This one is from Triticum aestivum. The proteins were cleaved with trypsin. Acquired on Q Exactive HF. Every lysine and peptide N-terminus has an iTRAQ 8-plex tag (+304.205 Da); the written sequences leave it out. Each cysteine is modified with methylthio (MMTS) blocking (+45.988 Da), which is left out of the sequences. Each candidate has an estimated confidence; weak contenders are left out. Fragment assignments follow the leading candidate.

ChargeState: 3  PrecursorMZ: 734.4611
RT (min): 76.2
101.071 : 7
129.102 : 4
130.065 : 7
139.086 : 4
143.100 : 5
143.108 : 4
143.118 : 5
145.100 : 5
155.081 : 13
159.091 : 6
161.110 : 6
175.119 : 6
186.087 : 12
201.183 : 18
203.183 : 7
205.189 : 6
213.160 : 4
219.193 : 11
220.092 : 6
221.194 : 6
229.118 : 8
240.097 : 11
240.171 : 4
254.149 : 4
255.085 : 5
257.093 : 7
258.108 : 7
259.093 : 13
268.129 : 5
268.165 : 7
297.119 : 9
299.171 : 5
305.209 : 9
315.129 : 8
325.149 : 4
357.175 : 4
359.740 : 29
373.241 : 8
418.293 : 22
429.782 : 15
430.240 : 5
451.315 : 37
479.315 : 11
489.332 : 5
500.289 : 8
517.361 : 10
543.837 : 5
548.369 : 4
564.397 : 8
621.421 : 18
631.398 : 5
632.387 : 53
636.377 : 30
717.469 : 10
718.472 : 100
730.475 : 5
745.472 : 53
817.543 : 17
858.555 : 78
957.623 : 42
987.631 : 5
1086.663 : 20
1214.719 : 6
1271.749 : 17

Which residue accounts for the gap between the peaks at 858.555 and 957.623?
Spacing 99.068 -> valine (V), residue mass 99.068.

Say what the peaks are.
y4 718.47
b5 858.56
b4 745.47
b3 632.39
b6 957.62
y1 451.32
y4^2 359.74
b1 418.29
b7 1086.66
y3 621.42
y5 817.54
b9 1271.75
int. PG 155.08
int. QG 186.09
int. EQ-18 240.10
b2 517.36
intact tag 305.21
int. EQG-18 297.12
int. EQG 315.13
y2 564.40
int. DI 229.12
int. EQ 258.11
imm. Q 101.07
int. PGI 268.17
b8 1214.72
int. QGI 299.17
int. VPG 254.15
int. VEQ 357.18
int. LV 213.16

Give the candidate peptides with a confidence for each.
IVDILVEQGIVPGIK, probability 99%